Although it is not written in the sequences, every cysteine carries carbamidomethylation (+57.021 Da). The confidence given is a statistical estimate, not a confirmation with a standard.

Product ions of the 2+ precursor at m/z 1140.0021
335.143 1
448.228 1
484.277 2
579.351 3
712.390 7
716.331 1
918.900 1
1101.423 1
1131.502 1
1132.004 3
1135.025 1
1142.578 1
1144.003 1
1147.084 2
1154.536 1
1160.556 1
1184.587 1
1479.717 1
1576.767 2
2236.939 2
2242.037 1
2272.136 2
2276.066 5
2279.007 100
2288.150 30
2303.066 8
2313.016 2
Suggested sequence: WGTVCDDNFNIDHASVICR (prob. 0.60)
Fragment assignments: y2 (335.143); y3 (448.228); prec-NH3(2+) (1131.502); prec-NH3(2+) iso1 (1132.004); y10 (1184.587); prec (2279.007)

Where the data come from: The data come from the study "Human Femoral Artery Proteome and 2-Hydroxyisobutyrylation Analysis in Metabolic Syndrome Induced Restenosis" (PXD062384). The sample analysed here came from Homo sapiens. The study examines how metabolic syndrome relates to restenosis after stenting in peripheral arterial disease, profiling the proteome and lysine 2-hydroxyisobutyrylation (Khib) in human femoral artery tissue. Whole-proteome and Khib-modified peptide analyses were performed on restenotic vessels from patients with and without metabolic syndrome. Peptides were generated by digestion with trypsin. The data come from timsTOF Pro. Charge deconvolution was applied to those fragments whose charge was readable.